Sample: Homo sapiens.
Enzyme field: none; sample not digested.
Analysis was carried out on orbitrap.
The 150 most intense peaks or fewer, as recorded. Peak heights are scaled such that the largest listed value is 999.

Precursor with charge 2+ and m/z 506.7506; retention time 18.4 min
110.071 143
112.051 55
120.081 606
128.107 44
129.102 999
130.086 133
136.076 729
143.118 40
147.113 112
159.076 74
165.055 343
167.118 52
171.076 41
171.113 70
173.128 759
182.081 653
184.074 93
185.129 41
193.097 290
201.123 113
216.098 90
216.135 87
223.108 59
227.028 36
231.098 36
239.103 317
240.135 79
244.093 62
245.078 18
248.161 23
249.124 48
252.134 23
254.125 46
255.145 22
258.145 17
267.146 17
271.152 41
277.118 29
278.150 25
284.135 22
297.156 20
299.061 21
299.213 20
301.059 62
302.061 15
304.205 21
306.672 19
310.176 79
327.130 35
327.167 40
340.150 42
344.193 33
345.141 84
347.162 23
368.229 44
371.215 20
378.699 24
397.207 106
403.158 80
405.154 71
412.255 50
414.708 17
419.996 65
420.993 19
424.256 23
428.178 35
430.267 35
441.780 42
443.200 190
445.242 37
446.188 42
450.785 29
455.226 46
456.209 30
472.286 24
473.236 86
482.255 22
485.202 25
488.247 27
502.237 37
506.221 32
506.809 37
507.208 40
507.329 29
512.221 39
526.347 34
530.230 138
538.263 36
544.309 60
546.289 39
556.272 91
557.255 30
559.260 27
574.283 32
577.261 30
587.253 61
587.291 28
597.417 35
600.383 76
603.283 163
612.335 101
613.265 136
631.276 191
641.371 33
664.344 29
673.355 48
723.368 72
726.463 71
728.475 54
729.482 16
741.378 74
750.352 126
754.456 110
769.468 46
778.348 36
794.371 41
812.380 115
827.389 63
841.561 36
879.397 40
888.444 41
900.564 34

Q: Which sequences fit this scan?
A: TVKTNETGY, probability 0.99

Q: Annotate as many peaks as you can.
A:
173.128 a_2
136.076 immonium Y
182.081 y_1
239.103 y_2
812.380 y_7
201.123 b_2
473.236 internal KTNE
345.141 internal TNE
544.309 b_5
412.255 b_4-H2O
673.355 b_6
446.188 internal TNET
340.150 y_3
794.371 y_7-H2O
430.267 b_4
327.130 internal TNE-H2O
344.193 internal KTN
378.699 b_7-H2O++

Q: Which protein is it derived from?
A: Calcium uptake protein 2, mitochondrial (MICU2, Q8IYU8), residues 212 to 220.

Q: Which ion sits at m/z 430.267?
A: The ion b_4 accounts for m/z 430.267: the first 4 residues (TVKT), charge 1+.